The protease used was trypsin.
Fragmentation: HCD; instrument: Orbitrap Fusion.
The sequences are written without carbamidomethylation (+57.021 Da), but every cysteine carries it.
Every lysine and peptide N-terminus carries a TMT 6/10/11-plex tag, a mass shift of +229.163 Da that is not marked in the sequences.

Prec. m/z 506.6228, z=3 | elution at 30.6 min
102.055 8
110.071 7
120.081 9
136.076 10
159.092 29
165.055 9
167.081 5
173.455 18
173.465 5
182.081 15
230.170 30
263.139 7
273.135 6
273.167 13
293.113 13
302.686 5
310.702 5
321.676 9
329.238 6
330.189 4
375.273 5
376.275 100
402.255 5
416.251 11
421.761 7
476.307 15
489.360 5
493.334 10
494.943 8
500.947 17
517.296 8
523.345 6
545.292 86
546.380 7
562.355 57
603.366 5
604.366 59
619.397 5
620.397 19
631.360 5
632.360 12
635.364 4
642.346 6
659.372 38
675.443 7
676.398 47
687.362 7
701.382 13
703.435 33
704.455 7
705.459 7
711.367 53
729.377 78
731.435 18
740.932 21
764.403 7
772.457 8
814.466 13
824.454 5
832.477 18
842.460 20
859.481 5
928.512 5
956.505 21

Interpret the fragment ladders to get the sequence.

The neutral mass is 1516.847 Da for the 3+ precursor at m/z 506.6228.

y ladder, starting at 19.018 for water plus a proton, read from the C-terminus:
y1 376.275: +357.257 = K(+229.16)
y2 562.355: +186.080 = W
y3 676.398: +114.043 = N
Step from the final y ion to the whole peptide (MH+): 841.46 = an unread stretch

For the b series, read from the N-terminus and start from a proton (1.007):
b1 416.251: +415.244 = W with the terminal +229.16
b2 545.292: +129.041 = E
b3 642.346: +97.054 = P
b4 729.377: +87.031 = S
b5 842.460: +113.083 = L/I
b6 956.505: +114.045 = N
Between the last b ion and the whole peptide (MH+ - H2O): 543.34 = a gap consistent with K(+229.16) + W

The peptide in the match is WEPSLNWK, at 1516.844 Da by calculation. Note that the steps do not separate L from I.

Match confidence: 0.99
Peak identities:
- y1, 376.28
- y2, 562.36
- y3, 676.40
- b1, 416.25
- b2, 545.29
- b3, 642.35
- b4, 729.38
- b5, 842.46
- b6, 956.51
- y2-17^2, 273.17
- y3-17, 659.37
- y3-17^2, 330.19
- y4-17, 772.46
- y5-17, 859.48
- b4-18, 711.37
- b5-18, 824.45
- a2, 517.30
- a4, 701.38
- a5, 814.47
- a6, 928.51
- p-17^3, 500.95
- imm E, 102.06
- imm W, 159.09
- tag ion, 230.17